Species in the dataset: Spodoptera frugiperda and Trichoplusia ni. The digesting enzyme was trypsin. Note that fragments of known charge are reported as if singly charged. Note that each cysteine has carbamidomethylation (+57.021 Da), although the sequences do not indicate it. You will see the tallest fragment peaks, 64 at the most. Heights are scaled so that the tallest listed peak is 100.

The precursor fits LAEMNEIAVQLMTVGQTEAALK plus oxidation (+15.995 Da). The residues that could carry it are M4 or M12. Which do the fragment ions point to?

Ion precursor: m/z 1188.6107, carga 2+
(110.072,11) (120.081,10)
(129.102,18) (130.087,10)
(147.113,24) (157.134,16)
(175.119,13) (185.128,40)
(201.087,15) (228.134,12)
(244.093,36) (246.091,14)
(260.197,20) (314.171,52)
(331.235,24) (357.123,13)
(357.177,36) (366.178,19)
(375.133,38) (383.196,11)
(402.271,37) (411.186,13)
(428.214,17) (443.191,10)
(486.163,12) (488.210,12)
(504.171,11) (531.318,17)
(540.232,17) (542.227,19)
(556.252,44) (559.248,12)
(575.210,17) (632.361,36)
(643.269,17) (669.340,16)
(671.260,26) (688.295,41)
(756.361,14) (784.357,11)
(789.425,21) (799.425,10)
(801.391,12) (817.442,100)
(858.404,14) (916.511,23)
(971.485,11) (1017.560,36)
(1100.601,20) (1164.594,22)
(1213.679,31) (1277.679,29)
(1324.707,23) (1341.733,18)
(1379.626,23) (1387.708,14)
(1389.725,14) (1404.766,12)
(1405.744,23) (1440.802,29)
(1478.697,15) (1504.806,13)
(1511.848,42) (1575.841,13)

Placement on M12 fits b6 at 688.295, y12 at 1277.679 and y13 at 1405.744; placement on M4 does not. Answer: M12 (LAEMNEIAVQLM(ox)TVGQTEAALK).

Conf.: 98%
Peak identities: 129.102 = y1-H2O, 130.087 = y1-NH3, 147.113 = y1, 157.134 = a2, 185.128 = b2, 201.087 = int AE, 228.134 = int VQ, 244.093 = int NE, 246.091 = int MN, 260.197 = y2, 314.171 = b3, 331.235 = y3, 357.123 = int EMN-H2O, 357.177 = int NEI, 375.133 = int EMN, 402.271 = y4, 428.214 = int NEIA, 531.318 = y5, 542.227 = b5-NH3, 632.361 = y6, 688.295 = b6, 784.357 = b7-NH3, 799.425 = y8-H2O, 817.442 = y8, 916.511 = y9, 971.485 = b9, 1017.560 = y10, 1100.601 = y11-CH4SO, 1164.594 = y11, 1213.679 = y12-CH4SO, 1277.679 = y12, 1341.733 = y13-CH4SO, 1405.744 = y13, 1440.802 = y14-CH4SO, 1504.806 = y14, 1511.848 = y15-CH4SO, 1575.841 = y15